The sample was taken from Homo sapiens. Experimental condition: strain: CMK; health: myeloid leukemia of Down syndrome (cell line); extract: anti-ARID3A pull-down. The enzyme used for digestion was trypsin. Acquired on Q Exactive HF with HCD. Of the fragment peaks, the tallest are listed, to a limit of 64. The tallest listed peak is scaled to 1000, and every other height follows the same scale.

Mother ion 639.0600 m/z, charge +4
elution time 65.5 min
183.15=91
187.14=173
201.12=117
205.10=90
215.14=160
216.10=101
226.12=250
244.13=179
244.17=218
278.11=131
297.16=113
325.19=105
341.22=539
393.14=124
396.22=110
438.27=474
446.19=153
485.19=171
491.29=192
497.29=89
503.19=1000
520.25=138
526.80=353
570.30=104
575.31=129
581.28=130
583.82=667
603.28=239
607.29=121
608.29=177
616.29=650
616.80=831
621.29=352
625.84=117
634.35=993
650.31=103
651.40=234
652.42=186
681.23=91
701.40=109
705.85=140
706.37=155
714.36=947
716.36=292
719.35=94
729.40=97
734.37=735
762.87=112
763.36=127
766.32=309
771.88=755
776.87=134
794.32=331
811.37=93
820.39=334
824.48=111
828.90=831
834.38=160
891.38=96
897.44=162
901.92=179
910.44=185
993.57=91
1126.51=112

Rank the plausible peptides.
KDFETLYNDC[+57.0215]TNASSRPGRPPK
Chance of being right: 99%

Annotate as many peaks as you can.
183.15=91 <unassigned>
187.14=173 <TL-CO internal>
201.12=117 <unassigned>
205.10=90 <unassigned>
215.14=160 <TL internal>
216.10=101 <TN internal>
226.12=250 <b(2)-H2O>
244.13=179 <b(2)>
244.17=218 <y(2)>
278.11=131 <YN internal>
297.16=113 <unassigned>
325.19=105 <unassigned>
341.22=539 <y(3)>
393.14=124 <YND internal>
396.22=110 <unassigned>
438.27=474 <unassigned>
446.19=153 <unassigned>
485.19=171 <unassigned>
491.29=192 <y(9)++>
497.29=89 <unassigned>
503.19=1000 <unassigned>
520.25=138 <b(4)>
526.80=353 <y(10)++>
570.30=104 <unassigned>
575.31=129 <y(11)-NH3++>
581.28=130 <unassigned>
583.82=667 <y(11)++>
603.28=239 <b(5)-H2O>
607.29=121 <y(16)+++>
608.29=177 <unassigned>
616.29=650 <unassigned>
616.80=831 <unassigned>
621.29=352 <b(5)>
625.84=117 <y(12)-NH3++>
634.35=993 <y(12)++>
650.31=103 <unassigned>
651.40=234 <y(6)>
652.42=186 <unassigned>
681.23=91 <unassigned>
701.40=109 <unassigned>
705.85=140 <y(13)-NH3++>
706.37=155 <unassigned>
714.36=947 <y(13)++>
716.36=292 <b(6)-H2O>
719.35=94 <unassigned>
729.40=97 <unassigned>
734.37=735 <b(6)>
762.87=112 <y(14)-H2O++>
763.36=127 <y(14)-NH3++>
766.32=309 <unassigned>
771.88=755 <y(14)++>
776.87=134 <unassigned>
794.32=331 <unassigned>
811.37=93 <unassigned>
820.39=334 <y(15)-NH3++>
824.48=111 <unassigned>
828.90=831 <y(15)++>
834.38=160 <unassigned>
891.38=96 <unassigned>
897.44=162 <b(7)>
901.92=179 <y(16)-NH3++>
910.44=185 <y(16)++>
993.57=91 <unassigned>
1126.51=112 <b(9)>

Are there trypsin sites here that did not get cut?
It contains 1, located after K1.

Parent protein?
Dachshund homolog 1 (DACH1, Q9UI36), residues 270 to 291.

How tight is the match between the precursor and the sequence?
The m/z calculates to 639.0592, so the error is +1.2 ppm.

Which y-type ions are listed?
y2, y3, y6, y9, y10, y11, y12, y13, y14, y15 and y16.